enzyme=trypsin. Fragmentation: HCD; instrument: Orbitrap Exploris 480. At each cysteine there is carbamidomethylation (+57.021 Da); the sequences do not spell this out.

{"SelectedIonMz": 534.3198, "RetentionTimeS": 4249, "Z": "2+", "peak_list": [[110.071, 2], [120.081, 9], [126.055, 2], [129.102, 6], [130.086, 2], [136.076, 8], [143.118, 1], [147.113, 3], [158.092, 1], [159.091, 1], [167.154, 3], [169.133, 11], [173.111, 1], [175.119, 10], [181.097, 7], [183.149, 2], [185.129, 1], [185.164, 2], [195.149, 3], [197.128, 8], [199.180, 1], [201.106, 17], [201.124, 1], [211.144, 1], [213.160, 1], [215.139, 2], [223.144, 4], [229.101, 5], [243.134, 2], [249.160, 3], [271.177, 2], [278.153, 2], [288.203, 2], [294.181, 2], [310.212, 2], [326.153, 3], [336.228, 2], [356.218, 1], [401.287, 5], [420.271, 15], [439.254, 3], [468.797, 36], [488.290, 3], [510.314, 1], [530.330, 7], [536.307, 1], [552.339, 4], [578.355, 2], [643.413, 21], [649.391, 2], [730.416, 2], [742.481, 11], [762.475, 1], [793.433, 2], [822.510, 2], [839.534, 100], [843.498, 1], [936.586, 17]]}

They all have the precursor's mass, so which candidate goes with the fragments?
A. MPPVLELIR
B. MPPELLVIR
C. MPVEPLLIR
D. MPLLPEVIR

A

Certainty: 0.99
Assignments: y1-NH3 at 158.092; internal-PV-CO at 169.133; y1 at 175.119; internal-VL-CO at 185.164; internal-PV at 197.128; a2 at 201.106; internal-VL at 213.160; internal-LE-CO at 215.139; b2 at 229.101; internal-LE at 243.134; y2-NH3 at 271.177; y2 at 288.203; internal-PPV at 294.181; internal-PVL at 310.212; b3 at 326.153; internal-LEL at 356.218; y3 at 401.287; y7(2+) at 420.271; internal-PVLE at 439.254; y8(2+) at 468.797; y4 at 530.330; internal-PPVLE at 536.307; internal-PVLEL at 552.339; y5 at 643.413; internal-PPVLEL at 649.391; y6 at 742.481; y7-NH3 at 822.510; y7 at 839.534; y8 at 936.586